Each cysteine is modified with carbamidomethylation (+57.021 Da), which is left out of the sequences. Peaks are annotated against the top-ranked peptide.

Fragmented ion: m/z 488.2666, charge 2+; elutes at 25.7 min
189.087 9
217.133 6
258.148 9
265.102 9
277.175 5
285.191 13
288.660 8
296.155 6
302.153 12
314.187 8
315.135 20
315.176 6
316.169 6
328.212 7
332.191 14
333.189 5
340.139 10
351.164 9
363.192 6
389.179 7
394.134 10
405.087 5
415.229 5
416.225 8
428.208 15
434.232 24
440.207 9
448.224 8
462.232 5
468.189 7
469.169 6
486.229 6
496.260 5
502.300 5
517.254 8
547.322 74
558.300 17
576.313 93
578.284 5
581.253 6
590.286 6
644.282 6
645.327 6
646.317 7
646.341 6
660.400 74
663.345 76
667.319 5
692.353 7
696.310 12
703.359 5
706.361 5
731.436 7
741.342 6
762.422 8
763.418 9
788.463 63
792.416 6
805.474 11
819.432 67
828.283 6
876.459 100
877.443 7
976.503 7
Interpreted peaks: 332.191 is y3 +GQK | 576.313 is y5 +PF | 288.660 is y5++ | 663.345 is y6 +S | 762.422 is y7 +V | 819.432 is y8 +G | 876.459 is y9 +G | 258.148 is y2-NH3 | 462.232 is y4-NH3 | 645.327 is y6-H2O | 646.317 is y6-NH3 | 389.179 is int SPFG
Top hit: VGGVSPFGQK
ID confidence: almost certain
Modifications: none | Formula: C44H70N12O13 | Precursor error: +0.1 ppm | Intensity explained: 40% | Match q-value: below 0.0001 | From protein: Cys-tRNA(Pro)/Cys-tRNA(Cys) deacylase (CCNA_01014, A0A0H3C8E7) | Observed mass: 974.519 Da | Stretches of unproven order: P6-F7, G8-K10
Probable second peptide in the scan: DAGAIIASTR, 2+, precursor 487.77. Ions: 434.232 is y4 | 547.322 is y5 | 660.400 is y6 | 731.436 is y7 | 788.463 is y8

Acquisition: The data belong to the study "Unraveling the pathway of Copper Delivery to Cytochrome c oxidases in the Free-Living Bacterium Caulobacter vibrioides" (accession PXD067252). The sample originates from Caulobacter vibrioides NA1000. Digestion protease: trypsin. MS instrument: timsTOF Pro.